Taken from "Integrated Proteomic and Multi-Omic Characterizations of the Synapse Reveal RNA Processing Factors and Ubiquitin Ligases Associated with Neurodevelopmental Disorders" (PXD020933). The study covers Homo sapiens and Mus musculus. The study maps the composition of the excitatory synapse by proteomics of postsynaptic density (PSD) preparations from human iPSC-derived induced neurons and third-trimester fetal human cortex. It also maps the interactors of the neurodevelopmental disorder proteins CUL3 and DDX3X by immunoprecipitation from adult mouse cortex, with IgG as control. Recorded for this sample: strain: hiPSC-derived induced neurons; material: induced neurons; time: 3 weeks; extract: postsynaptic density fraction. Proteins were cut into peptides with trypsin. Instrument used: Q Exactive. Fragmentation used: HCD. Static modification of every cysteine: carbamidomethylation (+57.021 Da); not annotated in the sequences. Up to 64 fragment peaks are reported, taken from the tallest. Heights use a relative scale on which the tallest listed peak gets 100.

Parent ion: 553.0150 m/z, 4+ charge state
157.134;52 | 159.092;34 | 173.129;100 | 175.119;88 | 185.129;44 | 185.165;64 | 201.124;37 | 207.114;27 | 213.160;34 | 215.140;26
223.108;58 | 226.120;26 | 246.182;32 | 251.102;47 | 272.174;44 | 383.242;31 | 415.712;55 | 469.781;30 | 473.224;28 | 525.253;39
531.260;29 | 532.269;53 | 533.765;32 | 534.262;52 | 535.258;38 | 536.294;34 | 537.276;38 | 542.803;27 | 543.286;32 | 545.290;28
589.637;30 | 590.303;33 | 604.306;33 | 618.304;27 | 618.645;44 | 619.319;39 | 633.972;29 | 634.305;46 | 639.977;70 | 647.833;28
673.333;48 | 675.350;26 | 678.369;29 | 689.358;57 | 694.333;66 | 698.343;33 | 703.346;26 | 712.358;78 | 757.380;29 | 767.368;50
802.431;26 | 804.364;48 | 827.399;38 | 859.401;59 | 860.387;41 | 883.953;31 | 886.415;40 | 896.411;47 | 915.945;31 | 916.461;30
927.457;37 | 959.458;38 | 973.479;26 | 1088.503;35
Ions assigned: 246.182 -> y2, 383.242 -> y3, 415.712 -> y7++, 473.224 -> y8++, 859.401 -> y14++, 915.945 -> y15++, 959.458 -> y16++, 639.977 -> y16+++, 694.333 -> y17+++, 537.276 -> y5-H2O, 827.399 -> y14-CH4SO++, 927.457 -> y16-CH4SO++, 159.092 -> imm. W
Call: GAYSLSIRDWDDM[Oxidation]KGDHVK
Posterior probability: 90%
Mods: oxidation on M13 | Chemical formula: C95H145N27O32S | Monoisotopic mass: 2208.0270 Da | Precursor error: +1.8 ppm | Explained intensity: 21% | Bonds covered: 8 of 18 | Neutral mass: 2208.031 Da